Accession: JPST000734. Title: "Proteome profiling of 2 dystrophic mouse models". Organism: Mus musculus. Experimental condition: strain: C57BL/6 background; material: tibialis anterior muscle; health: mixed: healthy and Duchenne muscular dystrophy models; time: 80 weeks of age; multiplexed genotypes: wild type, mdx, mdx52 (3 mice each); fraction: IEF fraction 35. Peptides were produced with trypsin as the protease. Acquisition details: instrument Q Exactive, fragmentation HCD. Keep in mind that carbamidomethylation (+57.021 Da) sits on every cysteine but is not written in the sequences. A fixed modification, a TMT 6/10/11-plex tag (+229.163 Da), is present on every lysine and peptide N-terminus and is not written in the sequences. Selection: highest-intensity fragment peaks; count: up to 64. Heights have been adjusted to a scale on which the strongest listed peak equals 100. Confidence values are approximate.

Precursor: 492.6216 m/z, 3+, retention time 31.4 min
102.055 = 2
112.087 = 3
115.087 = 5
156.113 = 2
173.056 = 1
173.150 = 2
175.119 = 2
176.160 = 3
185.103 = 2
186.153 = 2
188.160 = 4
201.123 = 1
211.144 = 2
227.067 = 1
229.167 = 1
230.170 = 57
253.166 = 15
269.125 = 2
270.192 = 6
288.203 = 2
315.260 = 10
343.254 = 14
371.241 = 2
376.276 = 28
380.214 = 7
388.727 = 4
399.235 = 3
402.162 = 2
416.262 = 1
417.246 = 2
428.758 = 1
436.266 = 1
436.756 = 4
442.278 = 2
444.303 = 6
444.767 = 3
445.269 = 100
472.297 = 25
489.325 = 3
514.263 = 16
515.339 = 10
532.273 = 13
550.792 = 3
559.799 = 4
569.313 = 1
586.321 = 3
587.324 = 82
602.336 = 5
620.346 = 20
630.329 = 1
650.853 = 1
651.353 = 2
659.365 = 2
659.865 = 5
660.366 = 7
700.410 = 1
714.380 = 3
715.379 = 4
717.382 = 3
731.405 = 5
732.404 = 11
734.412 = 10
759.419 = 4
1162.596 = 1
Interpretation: LEDIREDK
Assignment confidence: very high, 99%
Next best: none found
Modifications: only the fixed ones | Calculated mass: 1474.8397 Da | Precursor mass error: +2.2 ppm | Explained intensity: 73% | Protein: Xin actin-binding repeat-containing protein 2 (Xirp2, Q4U4S6) | Precursor neutral mass: 1474.843 Da | Order not shown by the fragments: E6-D7
Peak annotations:
102.055 = 2 E immonium
112.087 = 3 R-NH3 immonium
115.087 = 5 ?
156.113 = 2 ?
173.056 = 1 ?
173.150 = 2 ?
175.119 = 2 ?
176.160 = 3 ?
185.103 = 2 ?
186.153 = 2 ?
188.160 = 4 ?
201.123 = 1 ?
211.144 = 2 ?
227.067 = 1 ?
229.167 = 1 ?
230.170 = 57 whole tag
253.166 = 15 ?
269.125 = 2 ?
270.192 = 6 int IR
288.203 = 2 ?
315.260 = 10 a1+
343.254 = 14 b1+
371.241 = 2 ?
376.276 = 28 y1+
380.214 = 7 y4-NH3++
388.727 = 4 y4++
399.235 = 3 int IRE
402.162 = 2 ?
416.262 = 1 ?
417.246 = 2 ?
428.758 = 1 b5++
436.266 = 1 y5-H2O++
436.756 = 4 y5-NH3++
442.278 = 2 ?
444.303 = 6 a2+
444.767 = 3 ?
445.269 = 100 y5++
472.297 = 25 b2+
489.325 = 3 ?
514.263 = 16 int EDIR
515.339 = 10 ?
532.273 = 13 ?
550.792 = 3 b7++
559.799 = 4 ?
569.313 = 1 b3-H2O+
586.321 = 3 ?
587.324 = 82 b3+
602.336 = 5 y3-H2O+
620.346 = 20 y3+
630.329 = 1 ?
650.853 = 1 ?
651.353 = 2 ?
659.365 = 2 ?
659.865 = 5 ?
660.366 = 7 ?
700.410 = 1 b4+
714.380 = 3 ?
715.379 = 4 ?
717.382 = 3 ?
731.405 = 5 ?
732.404 = 11 ?
734.412 = 10 ?
759.419 = 4 y4-NH3+
1162.596 = 1 ?